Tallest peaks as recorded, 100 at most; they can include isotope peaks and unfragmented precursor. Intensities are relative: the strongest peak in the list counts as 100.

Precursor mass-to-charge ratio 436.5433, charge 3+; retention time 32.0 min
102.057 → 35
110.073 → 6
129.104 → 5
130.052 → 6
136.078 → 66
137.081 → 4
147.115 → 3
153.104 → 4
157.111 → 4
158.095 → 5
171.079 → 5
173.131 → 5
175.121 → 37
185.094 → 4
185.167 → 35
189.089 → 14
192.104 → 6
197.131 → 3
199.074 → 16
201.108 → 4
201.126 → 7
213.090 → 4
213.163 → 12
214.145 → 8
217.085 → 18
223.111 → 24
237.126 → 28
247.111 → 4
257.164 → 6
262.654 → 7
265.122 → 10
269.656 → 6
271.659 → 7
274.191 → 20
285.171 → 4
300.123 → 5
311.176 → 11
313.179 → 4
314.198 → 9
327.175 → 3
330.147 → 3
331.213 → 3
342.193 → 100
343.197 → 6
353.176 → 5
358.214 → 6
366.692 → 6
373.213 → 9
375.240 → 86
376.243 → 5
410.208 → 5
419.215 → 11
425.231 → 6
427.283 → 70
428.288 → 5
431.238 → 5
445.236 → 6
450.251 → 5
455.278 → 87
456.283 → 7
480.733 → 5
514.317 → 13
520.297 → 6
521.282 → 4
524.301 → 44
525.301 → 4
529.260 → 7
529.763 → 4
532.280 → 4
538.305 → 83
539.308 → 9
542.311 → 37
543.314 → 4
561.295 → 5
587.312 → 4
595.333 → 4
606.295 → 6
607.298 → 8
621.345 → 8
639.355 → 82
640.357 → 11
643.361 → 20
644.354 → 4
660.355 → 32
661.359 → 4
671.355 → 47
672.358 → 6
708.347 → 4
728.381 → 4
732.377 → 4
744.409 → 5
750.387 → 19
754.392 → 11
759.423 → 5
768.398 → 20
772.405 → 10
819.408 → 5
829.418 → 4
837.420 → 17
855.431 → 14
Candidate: SYPMNQHGFAR
Estimated confidence: 0.90
Runners-up: none
Modifications: none
Elemental formula: C57H82N18O16S
Calculated mass: 1306.5877 Da
Mass error: +15.6 ppm
Bond coverage: 6 of 10
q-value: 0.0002
From protein: Aldose 1-epimerase family protein (RAK27_17895, A0AAW9KA81)
Protein positions: 67-77
Stretches of unproven order: S1-Y2, N5-Q6, G8-A10
Annotated peaks:
H immonium	110.073
Y immonium	136.078
Y immonium isotope	137.081
y(1)-H2O	157.111
y(1)-NH3	158.095
y(1)	175.121
a(2)	223.111
b(3)-H2O	330.147
y(9)+++	353.176
y(4)	450.251
y(8)++	480.733
y(9)++	529.260
y(9)++ isotope	529.763
y(5)	587.312
y(7)	829.418
Another precursor seems to contribute: RGAGISETYTVR, charge 3, m/z 437.24; its peaks: y(2) 274.191, b(3) 285.171, b(4) 342.193, y(3) 375.240, b(5) 455.278, y(4) 538.305, b(6) 542.311, y(5) 639.355, b(7) 671.355, y(6) 768.398, b(8) 772.405, y(7) 855.431

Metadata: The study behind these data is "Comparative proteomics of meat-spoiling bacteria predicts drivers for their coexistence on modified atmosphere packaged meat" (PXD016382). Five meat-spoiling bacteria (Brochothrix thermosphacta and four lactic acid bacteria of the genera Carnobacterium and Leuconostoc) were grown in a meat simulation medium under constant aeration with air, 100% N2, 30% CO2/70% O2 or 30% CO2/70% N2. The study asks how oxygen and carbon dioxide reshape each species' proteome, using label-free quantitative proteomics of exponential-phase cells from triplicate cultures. Conditions of this sample: material: bacterial cells; medium: meat simulation medium; time: exponential growth phase. The peptides result from digestion with trypsin. These are HCD spectra acquired on Q Exactive HF-X.